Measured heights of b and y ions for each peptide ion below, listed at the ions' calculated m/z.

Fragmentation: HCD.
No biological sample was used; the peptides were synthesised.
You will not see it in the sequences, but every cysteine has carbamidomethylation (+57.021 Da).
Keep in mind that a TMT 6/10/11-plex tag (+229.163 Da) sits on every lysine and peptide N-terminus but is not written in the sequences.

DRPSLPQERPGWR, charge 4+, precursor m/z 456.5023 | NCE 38
m/z = 175.119, intensity = 47, assignment = y1 / m/z = 251.153, intensity = 33, assignment = b2++ / m/z = 258.140, intensity = 15, assignment = y4++ / m/z = 299.679, intensity = 6, assignment = b3++ / m/z = 336.190, intensity = 15, assignment = y5++ / m/z = 342.514, intensity = 9, assignment = y8+++ / m/z = 343.195, intensity = 10, assignment = b4++ / m/z = 345.197, intensity = 20, assignment = b1
m/z = 361.198, intensity = 6, assignment = y2 / m/z = 399.737, intensity = 50, assignment = b5++ / m/z = 400.712, intensity = 5, assignment = y6++ / m/z = 418.220, intensity = 21, assignment = y3 / m/z = 436.912, intensity = 16, assignment = b9+++ / m/z = 441.570, intensity = 4, assignment = y11+++ / m/z = 448.264, intensity = 10, assignment = b6++ / m/z = 464.741, intensity = 14, assignment = y7++
m/z = 488.270, intensity = 16, assignment = b11+++ / m/z = 493.604, intensity = 14, assignment = y12+++ / m/z = 501.298, intensity = 4, assignment = b2 / m/z = 512.293, intensity = 28, assignment = b7++ / m/z = 513.267, intensity = 100, assignment = y8++ / m/z = 515.273, intensity = 93, assignment = y4 / m/z = 550.297, intensity = 8, assignment = b12+++ / m/z = 569.809, intensity = 8, assignment = y9++
m/z = 576.814, intensity = 20, assignment = b8++ / m/z = 613.325, intensity = 17, assignment = y10++ / m/z = 661.852, intensity = 43, assignment = y11++ / m/z = 671.374, intensity = 3, assignment = y5 / m/z = 798.467, intensity = 4, assignment = b5 / m/z = 1025.528, intensity = 3, assignment = y8

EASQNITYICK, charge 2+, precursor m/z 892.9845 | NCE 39
m/z = 359.213, intensity = 92, assignment = b1 / m/z = 376.276, intensity = 56, assignment = y1 / m/z = 430.250, intensity = 52, assignment = b2 / m/z = 517.282, intensity = 37, assignment = b3 / m/z = 536.306, intensity = 95, assignment = y2 / m/z = 645.341, intensity = 48, assignment = b4 / m/z = 649.390, intensity = 46, assignment = y3 / m/z = 759.383, intensity = 100, assignment = b5
m/z = 812.454, intensity = 37, assignment = y4 / m/z = 872.468, intensity = 43, assignment = b6 / m/z = 913.501, intensity = 53, assignment = y5 / m/z = 973.515, intensity = 38, assignment = b7 / m/z = 1026.586, intensity = 14, assignment = y6 / m/z = 1136.578, intensity = 19, assignment = b8 / m/z = 1140.628, intensity = 13, assignment = y7 / m/z = 1249.663, intensity = 11, assignment = b9
m/z = 1268.687, intensity = 3, assignment = y8 / m/z = 1355.719, intensity = 6, assignment = y9 / m/z = 1409.693, intensity = 4, assignment = b10 / m/z = 1426.756, intensity = 7, assignment = y10

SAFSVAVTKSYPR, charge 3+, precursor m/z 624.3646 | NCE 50
m/z = 175.119, intensity = 46, assignment = y1 / m/z = 272.172, intensity = 36, assignment = y2 / m/z = 317.202, intensity = 56, assignment = b1 / m/z = 388.239, intensity = 65, assignment = b2 / m/z = 435.235, intensity = 12, assignment = y3 / m/z = 522.267, intensity = 12, assignment = y4 / m/z = 535.308, intensity = 61, assignment = b3 / m/z = 622.340, intensity = 100, assignment = b4
m/z = 675.413, intensity = 7, assignment = b9++ / m/z = 721.408, intensity = 37, assignment = b5 / m/z = 792.445, intensity = 35, assignment = b6 / m/z = 879.525, intensity = 5, assignment = y5 / m/z = 891.514, intensity = 4, assignment = b7 / m/z = 980.573, intensity = 3, assignment = y6 / m/z = 992.561, intensity = 4, assignment = b8 / m/z = 1079.641, intensity = 5, assignment = y7
m/z = 1150.678, intensity = 7, assignment = y8 / m/z = 1249.747, intensity = 3, assignment = y9 / m/z = 1336.779, intensity = 4, assignment = y10